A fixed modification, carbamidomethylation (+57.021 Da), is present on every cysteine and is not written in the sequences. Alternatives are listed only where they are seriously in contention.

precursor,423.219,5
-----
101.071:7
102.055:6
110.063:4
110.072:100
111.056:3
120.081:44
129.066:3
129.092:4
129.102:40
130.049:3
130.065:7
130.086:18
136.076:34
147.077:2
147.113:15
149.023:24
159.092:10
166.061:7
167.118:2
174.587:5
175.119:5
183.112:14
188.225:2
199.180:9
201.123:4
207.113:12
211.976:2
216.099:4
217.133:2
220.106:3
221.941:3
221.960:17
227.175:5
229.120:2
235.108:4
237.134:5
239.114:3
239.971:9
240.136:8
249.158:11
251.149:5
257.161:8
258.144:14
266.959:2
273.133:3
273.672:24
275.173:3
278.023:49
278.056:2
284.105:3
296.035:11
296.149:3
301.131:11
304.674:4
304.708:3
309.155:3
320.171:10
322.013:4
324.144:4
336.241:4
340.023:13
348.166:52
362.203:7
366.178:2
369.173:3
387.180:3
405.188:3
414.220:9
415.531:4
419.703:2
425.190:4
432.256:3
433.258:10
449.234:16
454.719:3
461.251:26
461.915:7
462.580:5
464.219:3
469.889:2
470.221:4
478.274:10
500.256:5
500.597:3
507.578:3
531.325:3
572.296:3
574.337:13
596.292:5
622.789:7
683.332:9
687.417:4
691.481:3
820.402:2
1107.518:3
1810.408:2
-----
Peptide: EVHLILYHWTHSFSSQK - 0.99
Formula: C99H142N26O26
Theoretical neutral mass: 2111.0589 Da
Share of listed intensity explained: 62%
Backbone bonds with an ion: 14 of 16
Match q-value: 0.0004
Protein match: Ganglioside-induced differentiation-associated protein 1 (Gdap1, O88741)
Position in protein: 23-39
Protein's organism: Mus musculus
Precursor neutral mass: 2111.059 Da
Interpreted peaks: 101.071 -> imm(Q), 102.055 -> a1, 110.072 -> imm(H), 120.081 -> imm(F), 129.102 -> y1-H2O, 130.086 -> y1-NH3, 136.076 -> imm(Y), 147.113 -> y1, 159.092 -> imm(W), 174.587 -> b3-H2O^2, 199.180 -> LI-CO internal, 201.123 -> a2, 207.113 -> SF-CO internal, 216.099 -> SQ internal, 227.175 -> LI internal, 229.120 -> b2, 235.108 -> SF internal, 237.134 -> VH internal, 239.114 -> TH internal, 240.136 -> b4^2, 251.149 -> HL internal, 257.161 -> y2-H2O, 258.144 -> y2-NH3, 273.133 -> YH-CO internal, 275.173 -> y2, 296.149 -> HW-CO internal, 301.131 -> YH internal, 324.144 -> HW internal, 348.166 -> b3-H2O, 362.203 -> y3, 366.178 -> b3, 415.531 -> y10^3, 425.190 -> HWT internal, 449.234 -> y4, 461.251 -> b4-H2O, 469.889 -> y11^3, 470.221 -> y11^3 13C, 507.578 -> y12^3, 574.337 -> b5-H2O, 596.292 -> y5, 622.789 -> y10^2, 683.332 -> y6, 687.417 -> b6-H2O, 820.402 -> y7, 1107.518 -> y9

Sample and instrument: organism=Mus musculus. Recorded for this sample: strain: C57BL/6; material: brain tissue; treatment: sham (saline injection); time: 3 days after surgery; extract: succinyllysine-enriched peptides. Digestion was done with trypsin. The instrument in this experiment was Q Exactive HF; ions were fragmented by HCD.